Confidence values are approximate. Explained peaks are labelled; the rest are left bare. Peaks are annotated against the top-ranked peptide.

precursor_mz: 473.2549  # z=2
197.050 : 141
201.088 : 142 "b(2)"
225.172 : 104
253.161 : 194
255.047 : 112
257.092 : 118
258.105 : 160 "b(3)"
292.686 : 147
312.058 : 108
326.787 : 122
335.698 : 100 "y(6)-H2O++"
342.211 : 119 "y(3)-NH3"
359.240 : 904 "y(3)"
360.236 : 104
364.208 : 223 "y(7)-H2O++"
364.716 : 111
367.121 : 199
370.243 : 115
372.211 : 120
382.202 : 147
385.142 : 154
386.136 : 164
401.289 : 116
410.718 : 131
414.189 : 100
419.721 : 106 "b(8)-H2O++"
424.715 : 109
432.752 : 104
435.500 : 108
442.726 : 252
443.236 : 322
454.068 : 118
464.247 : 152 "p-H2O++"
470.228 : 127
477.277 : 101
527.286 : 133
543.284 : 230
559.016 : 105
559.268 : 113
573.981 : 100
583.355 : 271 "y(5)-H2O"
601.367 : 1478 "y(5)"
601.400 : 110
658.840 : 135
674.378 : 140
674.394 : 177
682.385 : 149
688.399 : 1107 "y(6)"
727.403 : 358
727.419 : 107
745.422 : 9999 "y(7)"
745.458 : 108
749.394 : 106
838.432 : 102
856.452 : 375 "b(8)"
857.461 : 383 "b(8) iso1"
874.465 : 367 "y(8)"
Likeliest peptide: AEGSEIRLA
Posterior probability: 99%
Competing matches: nothing close
Monoisotopic mass: 944.4927 Da; Precursor error: +2.7 ppm; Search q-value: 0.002; Species: Mus musculus; Precursor neutral mass: 944.495 Da; Residues the ladder does not order: E5-I6, R7-L8

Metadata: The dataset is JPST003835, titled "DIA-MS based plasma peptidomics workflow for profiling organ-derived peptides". organism=Mus musculus. Recorded for this sample: material: pancreas; extract: endogenous peptide extract. Digestion enzyme: none used. Data acquired on timsTOF HT.